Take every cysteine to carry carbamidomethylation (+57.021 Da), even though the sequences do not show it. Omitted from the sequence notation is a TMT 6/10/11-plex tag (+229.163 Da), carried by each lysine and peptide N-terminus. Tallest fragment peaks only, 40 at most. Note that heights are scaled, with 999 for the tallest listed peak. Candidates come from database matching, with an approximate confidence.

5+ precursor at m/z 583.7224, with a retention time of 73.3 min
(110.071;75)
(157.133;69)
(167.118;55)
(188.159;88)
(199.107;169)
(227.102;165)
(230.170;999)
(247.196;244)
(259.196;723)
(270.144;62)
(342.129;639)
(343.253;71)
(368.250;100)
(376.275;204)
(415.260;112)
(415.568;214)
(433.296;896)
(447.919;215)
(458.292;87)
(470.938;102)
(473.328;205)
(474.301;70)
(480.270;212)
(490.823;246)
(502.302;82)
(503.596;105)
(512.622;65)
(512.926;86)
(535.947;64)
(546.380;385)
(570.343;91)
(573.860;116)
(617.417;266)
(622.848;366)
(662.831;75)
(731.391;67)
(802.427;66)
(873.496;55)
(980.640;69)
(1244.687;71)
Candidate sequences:
  KGPRT(ph)PS(ph)PPPPIPEDIALGK, good
Elemental formula: C118[13C]12H217N28[15N]3O39P2
Monoisotopic mass: 2913.5739 Da
Mass error: +0.6 ppm
Intensity explained: 55%
Bonds covered: 5 of 19
Measured neutral mass: 2913.576 Da
Residues the ladder does not order: K1-P9, P10-I16
Fragment assignments:
  230.17 tag ion
  342.13 int PED
  376.28 y1
  433.30 y2
  490.82 b5-H3PO4++
  502.30 int PPPPI
  512.93 b9+++
  546.38 y3
  617.42 y4
  622.85 b7-H3PO4++
  662.83 b7-H2O++
  873.50 b12-H3PO4++
  980.64 b5-H3PO4
  1244.69 b7-H3PO4

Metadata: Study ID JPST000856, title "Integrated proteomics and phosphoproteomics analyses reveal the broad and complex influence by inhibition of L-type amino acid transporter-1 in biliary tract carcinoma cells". Sample species: Homo sapiens. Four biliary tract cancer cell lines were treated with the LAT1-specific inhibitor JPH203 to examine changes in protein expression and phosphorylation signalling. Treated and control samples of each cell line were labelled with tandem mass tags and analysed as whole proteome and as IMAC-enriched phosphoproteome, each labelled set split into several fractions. The sample: strain: KKU-213; material: biliary tract cancer cells; extract: IMAC phosphopeptide enrichment. The peptides result from digestion with trypsin. Instrument of acquisition: Q Exactive.